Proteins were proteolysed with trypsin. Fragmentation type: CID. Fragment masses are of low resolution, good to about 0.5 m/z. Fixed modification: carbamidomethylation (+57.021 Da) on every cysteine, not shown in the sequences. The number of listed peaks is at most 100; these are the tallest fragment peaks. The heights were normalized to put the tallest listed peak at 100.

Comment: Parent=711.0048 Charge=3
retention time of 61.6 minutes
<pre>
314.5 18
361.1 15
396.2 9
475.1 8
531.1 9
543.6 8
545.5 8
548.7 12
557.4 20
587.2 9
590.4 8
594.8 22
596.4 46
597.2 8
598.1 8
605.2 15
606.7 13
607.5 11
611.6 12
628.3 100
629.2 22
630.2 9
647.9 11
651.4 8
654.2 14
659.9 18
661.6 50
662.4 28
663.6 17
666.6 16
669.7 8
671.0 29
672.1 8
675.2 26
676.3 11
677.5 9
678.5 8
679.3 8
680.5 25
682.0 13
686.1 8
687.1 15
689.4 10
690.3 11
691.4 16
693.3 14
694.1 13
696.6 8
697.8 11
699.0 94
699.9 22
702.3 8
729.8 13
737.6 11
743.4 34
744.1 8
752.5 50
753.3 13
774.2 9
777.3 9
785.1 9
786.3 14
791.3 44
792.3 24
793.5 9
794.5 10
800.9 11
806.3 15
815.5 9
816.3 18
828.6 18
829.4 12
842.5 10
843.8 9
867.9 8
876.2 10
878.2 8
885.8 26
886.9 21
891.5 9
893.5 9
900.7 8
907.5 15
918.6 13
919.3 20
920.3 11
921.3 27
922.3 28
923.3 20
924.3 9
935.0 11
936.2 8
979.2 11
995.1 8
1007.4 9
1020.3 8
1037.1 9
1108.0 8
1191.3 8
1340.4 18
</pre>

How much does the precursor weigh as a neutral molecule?
Result 2129.993 Da; calc: (m/z − 1.00728) × 3.

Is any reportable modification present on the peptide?
None to report.

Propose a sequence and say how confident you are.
{"LYANNVMSGGTTMYPGIADR": "almost certain"}

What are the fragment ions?
361.1 y3, 531.1 y5, 596.4 b12-H2O^2+, 605.2 b12^2+, 628.3 y6, 629.2 y6 M+1, 661.6 b13-H2O^2+, 671.0 b13^2+, 675.2 b6, 676.3 b6 M+1, 743.4 b14-H2O^2+, 752.5 b14^2+, 791.3 y7, 792.3 y7 M+1, 800.9 b15^2+, 806.3 b7, 829.4 b16^2+, 885.8 b17^2+, 921.3 b18^2+, 922.3 y8, 923.3 y8 M+1, 1007.4 b10, 1340.4 b13

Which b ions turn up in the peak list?
b6, b7, b10, b12, b13, b14, b15, b16, b17 and b18.

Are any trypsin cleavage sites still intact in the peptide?
Zero missed sites.